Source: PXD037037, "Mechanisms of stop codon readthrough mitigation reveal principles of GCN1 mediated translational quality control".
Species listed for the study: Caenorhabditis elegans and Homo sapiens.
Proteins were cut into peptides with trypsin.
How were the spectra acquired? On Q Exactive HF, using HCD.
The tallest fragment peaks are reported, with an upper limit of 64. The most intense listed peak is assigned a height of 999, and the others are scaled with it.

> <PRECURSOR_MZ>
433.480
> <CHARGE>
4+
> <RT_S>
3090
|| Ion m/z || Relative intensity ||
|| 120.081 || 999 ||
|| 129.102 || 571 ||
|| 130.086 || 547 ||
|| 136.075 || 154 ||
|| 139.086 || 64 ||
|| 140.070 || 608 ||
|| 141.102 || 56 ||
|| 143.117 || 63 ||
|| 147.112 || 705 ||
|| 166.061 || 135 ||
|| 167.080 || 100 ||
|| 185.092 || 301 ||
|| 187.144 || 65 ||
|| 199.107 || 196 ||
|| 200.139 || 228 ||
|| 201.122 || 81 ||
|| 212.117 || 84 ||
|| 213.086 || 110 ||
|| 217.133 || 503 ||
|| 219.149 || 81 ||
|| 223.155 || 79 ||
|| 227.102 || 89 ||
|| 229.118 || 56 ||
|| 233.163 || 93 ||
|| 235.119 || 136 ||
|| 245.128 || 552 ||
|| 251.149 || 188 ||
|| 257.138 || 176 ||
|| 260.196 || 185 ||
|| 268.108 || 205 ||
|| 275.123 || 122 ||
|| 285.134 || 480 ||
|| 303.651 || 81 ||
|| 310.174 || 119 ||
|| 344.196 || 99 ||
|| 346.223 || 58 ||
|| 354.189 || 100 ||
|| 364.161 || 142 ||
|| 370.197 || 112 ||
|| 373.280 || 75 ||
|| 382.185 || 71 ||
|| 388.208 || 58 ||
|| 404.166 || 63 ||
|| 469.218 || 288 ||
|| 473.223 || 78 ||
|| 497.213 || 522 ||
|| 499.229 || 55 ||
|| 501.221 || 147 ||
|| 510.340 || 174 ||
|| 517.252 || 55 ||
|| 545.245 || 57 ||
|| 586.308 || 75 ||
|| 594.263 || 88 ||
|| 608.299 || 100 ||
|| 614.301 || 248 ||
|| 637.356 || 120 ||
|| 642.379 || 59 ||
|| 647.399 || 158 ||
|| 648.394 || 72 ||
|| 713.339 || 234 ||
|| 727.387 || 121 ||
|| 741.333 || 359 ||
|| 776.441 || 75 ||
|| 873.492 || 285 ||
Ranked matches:
1) ETFHPFVPEHHLIK - 99%
Formula: C83H119N21O20; Calculated monoisotopic mass: 1729.8940 Da; Precursor neutral mass: 1729.891 Da; Order taken from the database: E1-V7
Peaks accounted for:
- imm. F, 120.081
- y1, 147.112
- y1-H2O, 129.102
- y1-NH3, 130.086
- b4-H2O, 497.213
- b6-H2O, 741.333
- y7, 873.492
- int(PEHHL), 614.301
- y2, 260.196
- y4, 510.340
- y5, 647.399
- int(PEHH), 501.221
- int(PEH), 364.161
- int(PEHHLI), 727.387
- b2-H2O, 213.086
- int(PFV), 344.196
- b5-H2O, 594.263
- y6, 776.441
- y3, 373.280
- int(FHP), 382.185
- y3^2, 187.144
- int(EHH), 404.166
- int(HHL), 388.208
- int(EHHL), 517.252